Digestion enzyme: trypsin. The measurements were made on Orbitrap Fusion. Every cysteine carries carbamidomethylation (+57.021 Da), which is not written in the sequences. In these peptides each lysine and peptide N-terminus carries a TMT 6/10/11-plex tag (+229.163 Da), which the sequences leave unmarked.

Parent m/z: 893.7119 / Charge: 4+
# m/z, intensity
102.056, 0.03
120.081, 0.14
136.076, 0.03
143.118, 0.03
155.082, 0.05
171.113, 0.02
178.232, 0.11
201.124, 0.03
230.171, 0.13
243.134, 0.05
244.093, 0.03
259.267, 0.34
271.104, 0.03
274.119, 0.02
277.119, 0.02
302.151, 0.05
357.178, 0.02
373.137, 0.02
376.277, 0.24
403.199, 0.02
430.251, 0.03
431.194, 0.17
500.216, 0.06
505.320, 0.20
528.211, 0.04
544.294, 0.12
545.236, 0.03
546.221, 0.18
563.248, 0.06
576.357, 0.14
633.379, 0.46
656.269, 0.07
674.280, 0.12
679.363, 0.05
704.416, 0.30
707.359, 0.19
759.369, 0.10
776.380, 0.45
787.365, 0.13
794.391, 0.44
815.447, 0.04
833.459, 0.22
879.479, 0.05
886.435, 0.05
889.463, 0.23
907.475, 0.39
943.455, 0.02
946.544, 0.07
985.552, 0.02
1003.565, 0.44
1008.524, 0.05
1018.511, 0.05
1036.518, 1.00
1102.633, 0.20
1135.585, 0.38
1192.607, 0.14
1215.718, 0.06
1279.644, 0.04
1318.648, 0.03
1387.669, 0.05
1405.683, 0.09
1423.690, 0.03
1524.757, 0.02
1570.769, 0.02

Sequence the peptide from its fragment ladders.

The 4+ precursor at m/z 893.7119 corresponds to a neutral mass of 3570.818 Da.

Take water plus a proton (19.018) as the start and read the y series from the C-terminus:
y1 376.277: +357.259 = K(+229.16)
y2 505.320: +129.043 = E
y3 576.357: +71.037 = A
y4 633.379: +57.022 = G
y5 704.416: +71.037 = A
y6 833.459: +129.043 = E
y7 946.544: +113.085 = L/I
y8 1003.565: +57.021 = G
y9 1102.633: +99.068 = V
y10 1215.718: +113.085 = L/I
What is left from the last y ion to MH+: 2356.11 = a stretch that the mass alone does not identify

The b series is read from the N-terminus and starts from a proton (1.007):
b2 430.251: +429.244 = a gap (could be A + E, after taking off the terminal +229.16, in either order)
b3 544.294: +114.043 = N
b4 707.359: +163.065 = Y
b5 794.391: +87.032 = S
b6 907.475: +113.084 = L/I
b7 1036.518: +129.043 = E
b8 1135.585: +99.067 = V
b9 1192.607: +57.022 = G
b10 1279.644: +87.037 = S
b12 1423.690: +144.046 = a gap (could be G + S, in either order)
b13 1570.769: +147.079 = F

Joining the ladders at b 1570.769 and y 1215.718: 786.35 = a stretch that the mass alone does not identify

From these steps alone: [429.244 Da]NYSLEVGS[144.046 Da]F[786.35 Da]LVGLEAGAEK. Any L could be I.

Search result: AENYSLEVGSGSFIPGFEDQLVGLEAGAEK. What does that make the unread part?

429.244 Da is [+229.1629]-AE, whose residues add up to 429.243.
144.046 Da is GS, whose residues add up to 144.053.
786.35 Da is IPGFEDQ, whose residues add up to 786.355.
Its calculated mass is 3570.814 Da, and the precursor gives 3570.818.

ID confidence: 99%
Marked peaks: 376.277 is y1, 505.320 is y2, 576.357 is y3, 633.379 is y4, 704.416 is y5, 833.459 is y6, 946.544 is y7, 1003.565 is y8, 1102.633 is y9, 1215.718 is y10, 430.251 is b2, 544.294 is b3, 707.359 is b4, 794.391 is b5, 907.475 is b6, 1036.518 is b7, 1135.585 is b8, 1192.607 is b9, 1279.644 is b10, 1423.690 is b12, 1570.769 is b13, 815.447 is y6-H2O, 985.552 is y8-H2O, 776.380 is b5-H2O, 1018.511 is b7-H2O, 1318.648 is b11-H2O, 1405.683 is b12-H2O, 679.363 is a4, 879.479 is a6, 1008.524 is a7, 889.463 is p-NH3 4+, 143.118 is internal GL-CO, 155.082 is internal PG, 171.113 is internal GL, 201.124 is internal SL, 243.134 is internal LE, 244.093 is internal EN, 277.119 is internal FE, 302.151 is internal PGF, 357.178 is internal DQL, 373.137 is internal EDQ, 431.194 is internal PGFE, 546.221 is internal PGFED, 674.280 is internal PGFEDQ, 102.056 is E immonium, 120.081 is F immonium, 136.076 is Y immonium, 230.171 is tag ion